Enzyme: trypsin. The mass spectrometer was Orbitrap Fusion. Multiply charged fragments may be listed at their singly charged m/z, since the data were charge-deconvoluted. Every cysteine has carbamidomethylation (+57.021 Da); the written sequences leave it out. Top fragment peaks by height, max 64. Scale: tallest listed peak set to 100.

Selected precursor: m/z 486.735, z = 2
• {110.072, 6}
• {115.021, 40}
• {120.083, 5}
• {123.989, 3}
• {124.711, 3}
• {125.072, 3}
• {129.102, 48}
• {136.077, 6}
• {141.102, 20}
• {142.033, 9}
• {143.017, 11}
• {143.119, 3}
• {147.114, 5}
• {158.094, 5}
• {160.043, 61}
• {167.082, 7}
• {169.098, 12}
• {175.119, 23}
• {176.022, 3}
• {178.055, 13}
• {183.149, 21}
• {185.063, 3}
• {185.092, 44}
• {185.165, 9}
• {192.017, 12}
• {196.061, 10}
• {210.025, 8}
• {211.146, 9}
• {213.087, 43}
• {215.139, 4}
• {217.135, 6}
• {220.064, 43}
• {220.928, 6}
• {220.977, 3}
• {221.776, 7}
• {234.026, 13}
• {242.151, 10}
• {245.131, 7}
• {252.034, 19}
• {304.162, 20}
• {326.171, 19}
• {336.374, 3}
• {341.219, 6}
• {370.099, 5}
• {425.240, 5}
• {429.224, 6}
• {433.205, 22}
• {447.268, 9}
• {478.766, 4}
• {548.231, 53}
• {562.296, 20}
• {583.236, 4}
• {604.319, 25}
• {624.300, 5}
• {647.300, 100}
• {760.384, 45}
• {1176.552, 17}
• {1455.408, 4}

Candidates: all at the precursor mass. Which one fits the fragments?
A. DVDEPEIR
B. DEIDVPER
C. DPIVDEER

Answer: C, DPIVDEER. Number of matched b and y ions: 2 for A, 3 for B and 10 for C.

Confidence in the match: firm, 99%
Fragment ions:
  158.094 y1-NH3
  175.119 y1
  183.149 int(PI-CO)
  185.092 a2
  211.146 int(PI)
  213.087 b2
  304.162 y2
  326.171 b3
  425.240 b4
  429.224 y7(2+)
  433.205 y3
  548.231 y4
  647.300 y5
  760.384 y6